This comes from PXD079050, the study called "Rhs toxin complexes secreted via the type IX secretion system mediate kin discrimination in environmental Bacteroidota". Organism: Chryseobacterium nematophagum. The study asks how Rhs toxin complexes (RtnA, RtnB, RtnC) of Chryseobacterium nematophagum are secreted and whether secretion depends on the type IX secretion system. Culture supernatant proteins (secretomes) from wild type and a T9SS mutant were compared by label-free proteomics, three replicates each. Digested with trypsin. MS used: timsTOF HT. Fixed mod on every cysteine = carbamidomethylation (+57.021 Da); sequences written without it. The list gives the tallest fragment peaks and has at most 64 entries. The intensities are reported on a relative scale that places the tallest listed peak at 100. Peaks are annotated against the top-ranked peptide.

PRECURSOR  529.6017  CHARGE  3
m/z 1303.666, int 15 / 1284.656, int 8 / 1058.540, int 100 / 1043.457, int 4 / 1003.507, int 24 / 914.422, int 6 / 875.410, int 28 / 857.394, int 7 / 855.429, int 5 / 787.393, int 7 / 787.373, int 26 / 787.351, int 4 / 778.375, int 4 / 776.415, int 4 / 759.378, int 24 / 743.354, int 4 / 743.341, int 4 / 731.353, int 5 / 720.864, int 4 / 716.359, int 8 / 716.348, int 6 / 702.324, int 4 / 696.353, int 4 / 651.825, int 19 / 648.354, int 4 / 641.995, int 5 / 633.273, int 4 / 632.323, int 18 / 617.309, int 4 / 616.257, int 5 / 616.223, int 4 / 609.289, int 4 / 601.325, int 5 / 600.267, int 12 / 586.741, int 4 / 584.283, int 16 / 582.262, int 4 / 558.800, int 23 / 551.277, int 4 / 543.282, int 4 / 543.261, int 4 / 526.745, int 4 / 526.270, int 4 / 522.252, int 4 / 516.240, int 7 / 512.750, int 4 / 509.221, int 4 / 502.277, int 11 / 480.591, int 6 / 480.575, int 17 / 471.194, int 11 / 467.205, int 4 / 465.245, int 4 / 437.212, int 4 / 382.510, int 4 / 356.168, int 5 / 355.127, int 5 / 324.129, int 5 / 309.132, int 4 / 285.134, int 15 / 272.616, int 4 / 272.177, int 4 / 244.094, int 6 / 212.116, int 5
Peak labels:
632.323 y5
875.410 y7
1003.507 y8
558.800 y9++
651.825 y11++
480.575 y12+++
285.134 b2
356.168 b3
471.194 b4
584.283 b5
600.267 b10++
743.354 y6-NH3
857.394 y7-H2O
1284.656 y11-H2O
324.129 int(HAD)
437.212 int(HADI)
Sequence: FHADIKDQEDQIK (99%)
Chemical formula: C69H107N19O24
Monoisotopic mass: 1585.7736 Da
Cleavages seen: 8 of 12
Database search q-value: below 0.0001
Source protein: Zinc ribbon domain protein (D1631_13110, A0A3M7TI79)
Residues: 57-69
Organism: Chryseobacterium nematophagum
Observed mass: 1585.783 Da
Residues the ladder does not order: D7-Q8, E9-D10, Q11-K13